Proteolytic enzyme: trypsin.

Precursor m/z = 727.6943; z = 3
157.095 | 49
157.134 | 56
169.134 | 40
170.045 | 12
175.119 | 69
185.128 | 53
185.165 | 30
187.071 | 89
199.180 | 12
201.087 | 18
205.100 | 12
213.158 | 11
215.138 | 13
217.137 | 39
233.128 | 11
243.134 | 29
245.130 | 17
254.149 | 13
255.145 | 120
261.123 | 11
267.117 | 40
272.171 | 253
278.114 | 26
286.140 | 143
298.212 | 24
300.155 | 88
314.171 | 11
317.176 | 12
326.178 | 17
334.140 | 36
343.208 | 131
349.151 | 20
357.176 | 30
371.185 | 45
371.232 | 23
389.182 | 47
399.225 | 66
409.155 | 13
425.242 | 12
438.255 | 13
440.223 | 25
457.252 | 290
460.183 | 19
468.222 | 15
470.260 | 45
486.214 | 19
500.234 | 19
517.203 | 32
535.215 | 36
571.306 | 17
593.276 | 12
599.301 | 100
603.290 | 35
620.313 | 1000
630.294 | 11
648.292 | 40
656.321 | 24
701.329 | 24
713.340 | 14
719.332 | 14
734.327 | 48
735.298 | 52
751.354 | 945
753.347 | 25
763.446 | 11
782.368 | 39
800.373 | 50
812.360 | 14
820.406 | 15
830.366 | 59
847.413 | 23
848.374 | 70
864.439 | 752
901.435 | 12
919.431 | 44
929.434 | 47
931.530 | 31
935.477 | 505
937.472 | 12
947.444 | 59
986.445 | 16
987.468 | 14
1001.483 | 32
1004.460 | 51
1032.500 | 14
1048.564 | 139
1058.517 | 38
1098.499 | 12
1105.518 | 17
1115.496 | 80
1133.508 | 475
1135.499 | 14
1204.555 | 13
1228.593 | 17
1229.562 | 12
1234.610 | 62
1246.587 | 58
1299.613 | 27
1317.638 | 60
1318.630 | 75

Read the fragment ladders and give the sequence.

The neutral mass is 2180.061 Da for the 3+ precursor at m/z 727.6943.

y fragments, read from the C-terminus, starting with one water and one proton (19.018):
y1 175.119: +156.101 = R
y2 272.171: +97.052 = P
y3 343.208: +71.037 = A
y4 457.252: +114.044 = N
y5 620.313: +163.061 = Y
y6 751.354: +131.041 = M
y7 864.439: +113.085 = L/I
y8 935.477: +71.038 = A
y9 1048.564: +113.087 = L/I
y11 1234.610: +186.046 = a gap that fits A + D, or E + G (order open)
Step from the last y ion to MH+: 946.46 = an unassigned stretch

The b series goes from the N-terminus, and its starting value is a proton (1.007):
b? 157.095: +156.088 = a gap that fits R, or G + V (order open)
b? 286.140: +129.045 = E
b? 399.225: +113.085 = L/I
b? 470.260: +71.035 = A
b? 599.301: +129.041 = E
b? 656.321: +57.020 = G
b? 713.340: +57.019 = G
b? 800.373: +87.033 = S
b? 947.444: +147.071 = F
b? 1004.460: +57.016 = G
b? 1133.508: +129.048 = E
b? 1246.587: +113.079 = L/I
b? 1317.638: +71.051 = A

Sequence with mass gaps: [gap 156.088]ELAEGGSFGELALMYNAPR. Any L could be I.

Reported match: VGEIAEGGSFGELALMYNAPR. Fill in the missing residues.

156.088 = VG (calculated 156.090)
The peptide's calculated mass is 2180.057 Da.

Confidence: 99%
Identified fragments:
ion	m/z
b2	157.095
int IA-CO	157.134
y1	175.119
int IA	185.128
int GE	187.071
int AE	201.087
int EI-CO	215.138
int LM-CO	217.137
int EI	243.134
int LM	245.130
y2-NH3	255.145
y2	272.171
int YN	278.114
b3	286.140
int LAL	298.212
int GEI	300.155
int EIA	314.171
y3-NH3	326.178
int FGE	334.140
y3	343.208
int YNA	349.151
b4	399.225
int MYN	409.155
y4-NH3	440.223
y4	457.252
b5	470.260
a6	571.306
b6	599.301
y5-NH3	603.290
y5	620.313
b7	656.321
b8	713.340
y6-NH3	734.327
y6	751.354
b9-H2O	782.368
b9	800.373
y7-NH3	847.413
y7	864.439
b10-H2O	929.434
y8	935.477
b10	947.444
b11-H2O	986.445
b11	1004.460
y20-H2O++	1032.500
y9	1048.564
a12	1105.518
b12-H2O	1115.496
b12	1133.508
b13-H2O	1228.593
y11	1234.610
b13	1246.587
b14-H2O	1299.613
b14	1317.638
b14 iso1	1318.630